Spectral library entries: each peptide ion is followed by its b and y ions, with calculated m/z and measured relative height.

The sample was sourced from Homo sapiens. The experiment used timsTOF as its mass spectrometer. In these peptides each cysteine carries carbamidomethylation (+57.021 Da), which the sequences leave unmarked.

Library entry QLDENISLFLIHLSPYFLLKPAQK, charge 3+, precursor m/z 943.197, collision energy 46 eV
357.177 100 b3
443.261 77 y4
486.219 50 b4
571.356 70 y5
600.262 85 b5
684.440 57 y6
797.524 48 y7
812.441 52 b14^2
827.988 94 y14^2
884.530 19 y15^2
942.499 52 b16^2
958.064 54 y16^2
1058.122 48 y18^2
1114.664 81 y19^2
1171.685 97 y20^2
1204.709 72 y10
1291.741 29 y11
1293.720 48 y22^2
1404.825 38 y12

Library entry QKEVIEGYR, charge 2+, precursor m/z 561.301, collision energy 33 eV
338.182 33 y2
386.203 100 b3
395.204 19 y3
485.272 39 b4
524.246 95 y4
637.330 70 y5
736.399 59 y6
865.441 51 y7
993.536 39 y8

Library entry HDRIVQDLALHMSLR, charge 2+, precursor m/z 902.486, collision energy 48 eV
643.334 27 y5
756.419 69 y6
864.432 50 b7
940.540 100 y8
1048.553 28 b9
1055.567 17 y9
1161.637 31 b10
1183.625 24 y10

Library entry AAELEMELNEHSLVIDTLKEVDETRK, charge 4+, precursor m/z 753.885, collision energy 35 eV
272.124 48 b3
385.208 54 b4
404.262 43 y3
502.772 75 y8^2
514.251 78 b5
533.304 31 y4
609.838 35 y10^2
648.331 50 y5
723.894 56 y12^2
747.400 100 y6
773.428 52 y13^2
774.334 40 b7
829.970 55 y14^2
873.486 94 y15^2
876.442 77 y7
942.015 45 y16^2
1004.537 44 y8
1063.558 95 y18^2
1120.100 61 y19^2
1184.621 61 y20^2
1314.663 55 y22^2

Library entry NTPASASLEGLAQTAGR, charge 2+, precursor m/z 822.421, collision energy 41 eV
303.178 45 y3
404.225 56 y4
532.284 28 y5
603.321 100 y6
716.405 59 y7
773.426 54 y8
871.416 38 b9
902.469 95 y9
1015.553 35 y10
1041.521 31 b11
1102.585 41 y11
1112.558 43 b12
1173.622 19 y12

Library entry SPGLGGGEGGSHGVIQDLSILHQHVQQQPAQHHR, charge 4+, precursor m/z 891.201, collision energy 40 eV
242.114 88 b3
355.198 58 b4
412.219 35 b5
525.734 95 b13^2
565.284 58 y9^2
575.268 100 b14^2
614.818 90 y10^2
631.810 63 b15^2
655.305 67 b8
683.348 41 y11^2
745.385 40 y6
753.353 59 b17^2
872.449 48 y14^2
873.444 30 y7
972.507 77 y16^2
993.438 34 b12
1086.562 50 y18^2
1129.561 42 y9
1150.591 67 y19^2
1167.583 54 b24^2
1207.133 57 y20^2
1365.688 51 y11

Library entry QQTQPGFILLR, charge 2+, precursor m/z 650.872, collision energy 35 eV
288.203 59 y2
358.172 18 b3
401.287 87 y3
486.231 96 b4
514.371 71 y4
661.440 43 y5
718.461 100 y6
815.514 97 y7
900.457 18 b8
943.572 77 y8
1044.620 47 y9

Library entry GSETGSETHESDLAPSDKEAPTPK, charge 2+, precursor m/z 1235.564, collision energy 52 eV
274.103 55 b3
513.303 100 y5
648.247 45 b7
770.441 10 y7
886.354 77 b9
1253.674 41 y12

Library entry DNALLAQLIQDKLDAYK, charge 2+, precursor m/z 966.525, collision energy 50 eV
301.114 72 b3
381.213 63 y3
414.198 48 b4
496.240 63 y4
527.282 56 b5
598.320 51 b6
609.324 49 y5
726.378 100 b7
737.419 39 y6
839.462 21 b8
852.446 42 y7
980.505 25 y8
1093.589 65 y9
1405.769 36 y12

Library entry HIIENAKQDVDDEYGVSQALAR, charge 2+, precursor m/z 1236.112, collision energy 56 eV
607.320 100 b5
645.368 52 y6
806.452 77 b7
964.521 68 y9
1093.564 70 y10
1208.591 54 y11
1323.618 29 y12
1665.771 72 y15

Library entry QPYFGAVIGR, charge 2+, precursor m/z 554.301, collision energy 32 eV
345.224 30 y3
444.293 54 y4
515.330 20 y5
572.352 100 y6
719.420 20 y7
882.483 41 y8
933.483 9 b9
979.536 19 y9